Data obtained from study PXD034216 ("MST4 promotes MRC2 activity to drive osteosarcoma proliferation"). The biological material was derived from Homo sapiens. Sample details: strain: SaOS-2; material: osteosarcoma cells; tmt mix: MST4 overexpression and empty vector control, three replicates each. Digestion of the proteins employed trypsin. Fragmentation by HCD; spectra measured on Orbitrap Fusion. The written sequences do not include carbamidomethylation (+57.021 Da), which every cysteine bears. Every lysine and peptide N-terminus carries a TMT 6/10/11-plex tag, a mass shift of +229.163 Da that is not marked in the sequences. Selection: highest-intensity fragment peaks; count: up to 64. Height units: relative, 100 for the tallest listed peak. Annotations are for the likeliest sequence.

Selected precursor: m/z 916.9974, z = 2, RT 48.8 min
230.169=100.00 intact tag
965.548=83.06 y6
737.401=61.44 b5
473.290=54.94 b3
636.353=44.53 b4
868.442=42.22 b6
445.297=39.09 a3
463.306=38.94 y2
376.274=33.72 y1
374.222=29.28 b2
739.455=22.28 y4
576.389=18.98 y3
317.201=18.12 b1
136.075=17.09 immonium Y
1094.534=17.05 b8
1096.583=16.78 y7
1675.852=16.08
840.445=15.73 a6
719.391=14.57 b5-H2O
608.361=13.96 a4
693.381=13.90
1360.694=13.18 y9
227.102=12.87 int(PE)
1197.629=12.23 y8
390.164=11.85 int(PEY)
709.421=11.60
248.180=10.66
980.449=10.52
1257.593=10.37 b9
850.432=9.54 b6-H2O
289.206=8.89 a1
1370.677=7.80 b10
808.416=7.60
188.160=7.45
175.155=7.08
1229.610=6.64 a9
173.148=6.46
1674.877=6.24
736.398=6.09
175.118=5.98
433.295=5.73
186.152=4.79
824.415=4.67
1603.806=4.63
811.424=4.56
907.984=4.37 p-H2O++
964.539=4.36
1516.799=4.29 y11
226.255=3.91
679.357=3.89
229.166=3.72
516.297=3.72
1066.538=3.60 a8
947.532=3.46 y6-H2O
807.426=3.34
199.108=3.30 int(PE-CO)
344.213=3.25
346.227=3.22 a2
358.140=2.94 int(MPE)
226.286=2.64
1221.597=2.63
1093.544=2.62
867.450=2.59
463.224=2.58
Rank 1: SGVYTMPEYLSK
Confidence in the match: 99%
Modifications: only the fixed ones; Calculated monoisotopic mass: 1831.9796 Da; Precursor error: +0.4 ppm; Matched intensity: 82%; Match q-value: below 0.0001; From protein: Sodium/myo-inositol cotransporter (SLC5A3, P53794); Precursor neutral mass: 1831.980 Da